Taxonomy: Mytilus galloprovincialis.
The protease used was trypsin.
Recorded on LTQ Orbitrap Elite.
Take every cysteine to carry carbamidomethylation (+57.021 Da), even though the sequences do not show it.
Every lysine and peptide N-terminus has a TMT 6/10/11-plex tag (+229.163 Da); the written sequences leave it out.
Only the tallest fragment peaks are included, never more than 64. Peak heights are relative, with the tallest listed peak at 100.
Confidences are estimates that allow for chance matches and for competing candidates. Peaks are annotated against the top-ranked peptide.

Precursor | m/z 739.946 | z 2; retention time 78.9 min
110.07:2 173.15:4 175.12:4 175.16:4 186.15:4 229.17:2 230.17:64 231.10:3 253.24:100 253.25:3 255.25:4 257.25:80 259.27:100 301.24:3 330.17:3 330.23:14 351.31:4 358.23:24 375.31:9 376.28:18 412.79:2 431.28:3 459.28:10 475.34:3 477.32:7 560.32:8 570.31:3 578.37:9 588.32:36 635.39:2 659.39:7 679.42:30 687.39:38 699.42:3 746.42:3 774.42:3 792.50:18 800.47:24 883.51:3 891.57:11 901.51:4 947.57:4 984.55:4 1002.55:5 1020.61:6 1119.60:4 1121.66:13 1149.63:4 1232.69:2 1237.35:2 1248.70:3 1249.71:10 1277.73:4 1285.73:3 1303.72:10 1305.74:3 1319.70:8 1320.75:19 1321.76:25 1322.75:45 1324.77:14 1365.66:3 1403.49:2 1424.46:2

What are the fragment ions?
230.17 is tag ion, 330.17 is internal-TEV, 330.23 is a1+, 358.23 is b1+, 376.28 is y1+, 431.28 is a2+, 459.28 is b2+, 477.32 is y2+, 560.32 is a3+, 570.31 is b3-H2O+, 578.37 is y3+, 588.32 is b3+, 659.39 is a4+, 679.42 is y4+, 687.39 is b4+, 792.50 is y5+, 800.47 is b5+, 883.51 is b6-H2O+, 891.57 is y6+, 901.51 is b6+, 984.55 is b7-H2O+, 1020.61 is y7+, 1121.66 is y8+

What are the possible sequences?
1) QTEVITTTK (prob. 99%)

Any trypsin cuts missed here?
None.

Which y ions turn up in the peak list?
y1, y2, y3, y4, y5, y6, y7 and y8.